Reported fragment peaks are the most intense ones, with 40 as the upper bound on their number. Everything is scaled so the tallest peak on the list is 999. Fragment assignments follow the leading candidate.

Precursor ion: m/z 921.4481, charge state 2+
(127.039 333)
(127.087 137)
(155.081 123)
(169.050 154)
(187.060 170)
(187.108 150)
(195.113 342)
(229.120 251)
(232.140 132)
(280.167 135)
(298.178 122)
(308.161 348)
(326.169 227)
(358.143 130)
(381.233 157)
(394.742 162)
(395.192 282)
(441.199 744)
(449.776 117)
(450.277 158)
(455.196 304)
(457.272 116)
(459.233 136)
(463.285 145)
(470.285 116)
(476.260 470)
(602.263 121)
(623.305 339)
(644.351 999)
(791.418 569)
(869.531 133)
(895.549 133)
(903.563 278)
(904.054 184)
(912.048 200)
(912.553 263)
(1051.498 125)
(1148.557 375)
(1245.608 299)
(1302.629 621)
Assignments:
127.09,int GP-CO
155.08,int GP
195.11,int PP
229.12,int ID
232.14,y2+
298.18,a3+
308.16,b3-H2O+
326.17,b3+
358.14,int PME
441.20,b4+
455.20,int PPME
459.23,y4-NH3+
476.26,y4+
602.26,int PPMEF
623.31,y11++
644.35,y6+
791.42,y7+
1051.50,y9+
1148.56,y10+
1245.61,y11+
1302.63,y12+
Shortlist:
  [Gln->pyro-Glu]-QTIDVGPPMEFPAPFGR, probability 0.99
Modifications: cyclisation to pyroglutamate on the N-terminus
Molecular formula: C85H124N20O24S
Monoisotopic mass: 1840.8818 Da
Share of listed intensity explained: 67%
Backbone bonds with an ion: 10 of 16
From protein: ATP citrate synthase (AA0117_g249, A0A177DSJ7)
Precursor neutral mass: 1840.882 Da

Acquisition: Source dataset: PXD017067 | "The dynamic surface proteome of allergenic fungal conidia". Sample conditions: organism: Alternaria alternata; material: resting conidia. The digestion used trypsin. The mass spectrometer was Q Exactive.